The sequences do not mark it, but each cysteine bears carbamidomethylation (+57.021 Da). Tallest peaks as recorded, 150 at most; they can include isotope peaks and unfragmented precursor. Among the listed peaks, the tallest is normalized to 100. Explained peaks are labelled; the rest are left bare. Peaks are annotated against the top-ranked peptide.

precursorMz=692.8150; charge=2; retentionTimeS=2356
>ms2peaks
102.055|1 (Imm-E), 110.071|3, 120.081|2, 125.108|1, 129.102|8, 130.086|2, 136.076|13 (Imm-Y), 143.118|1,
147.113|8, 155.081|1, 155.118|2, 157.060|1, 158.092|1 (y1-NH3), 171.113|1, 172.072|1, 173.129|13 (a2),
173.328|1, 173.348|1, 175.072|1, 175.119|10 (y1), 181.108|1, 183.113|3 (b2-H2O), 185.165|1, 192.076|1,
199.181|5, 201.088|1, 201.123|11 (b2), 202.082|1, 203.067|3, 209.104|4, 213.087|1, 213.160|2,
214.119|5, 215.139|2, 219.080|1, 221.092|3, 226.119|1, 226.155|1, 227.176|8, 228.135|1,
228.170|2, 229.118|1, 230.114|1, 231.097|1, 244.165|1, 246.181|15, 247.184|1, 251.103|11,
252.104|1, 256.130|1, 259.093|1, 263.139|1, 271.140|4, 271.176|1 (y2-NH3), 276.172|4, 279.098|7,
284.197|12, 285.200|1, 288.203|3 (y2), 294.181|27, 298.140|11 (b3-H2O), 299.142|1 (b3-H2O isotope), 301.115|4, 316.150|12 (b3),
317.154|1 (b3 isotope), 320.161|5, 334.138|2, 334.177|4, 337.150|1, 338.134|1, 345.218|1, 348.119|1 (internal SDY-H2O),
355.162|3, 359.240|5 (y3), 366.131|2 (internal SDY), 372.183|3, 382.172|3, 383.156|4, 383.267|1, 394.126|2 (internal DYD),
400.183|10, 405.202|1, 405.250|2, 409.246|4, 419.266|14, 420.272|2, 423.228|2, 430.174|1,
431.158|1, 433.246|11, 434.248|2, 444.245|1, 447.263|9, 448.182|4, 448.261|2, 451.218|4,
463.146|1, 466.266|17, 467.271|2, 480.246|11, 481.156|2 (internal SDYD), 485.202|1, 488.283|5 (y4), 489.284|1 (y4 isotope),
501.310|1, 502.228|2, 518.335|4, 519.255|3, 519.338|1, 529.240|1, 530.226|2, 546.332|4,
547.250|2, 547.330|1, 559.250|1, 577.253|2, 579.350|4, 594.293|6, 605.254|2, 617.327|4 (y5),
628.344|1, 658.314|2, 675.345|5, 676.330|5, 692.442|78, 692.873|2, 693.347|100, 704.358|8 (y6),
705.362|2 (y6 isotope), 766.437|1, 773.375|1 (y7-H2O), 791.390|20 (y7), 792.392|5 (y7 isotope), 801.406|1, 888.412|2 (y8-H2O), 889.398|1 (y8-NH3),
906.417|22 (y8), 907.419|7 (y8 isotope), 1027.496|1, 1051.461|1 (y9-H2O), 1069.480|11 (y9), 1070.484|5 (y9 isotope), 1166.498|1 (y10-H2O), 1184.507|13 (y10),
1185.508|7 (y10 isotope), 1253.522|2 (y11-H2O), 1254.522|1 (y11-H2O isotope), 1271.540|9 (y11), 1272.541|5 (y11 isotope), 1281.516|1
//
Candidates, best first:
- LSDYDSSEEAIR (almost certain)
Mods: none | Theoretical neutral mass: 1383.6154 Da | Error: +0.0 ppm | Explained intensity: 30% | Bonds covered: 11 of 11 | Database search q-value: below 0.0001 | Protein: Superkiller complex protein 3 (SKIC3, Q6PGP7) | Location: 363-374 | Organism: Homo sapiens | Precursor neutral mass: 1383.615 Da | Order taken from the database: none

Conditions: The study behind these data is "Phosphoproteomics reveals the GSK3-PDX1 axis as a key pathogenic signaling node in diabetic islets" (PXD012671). Species listed for the study: Homo sapiens and Mus musculus. enzyme=trypsin. The peptide ions were fragmented by HCD; the mass spectrometer was Q Exactive.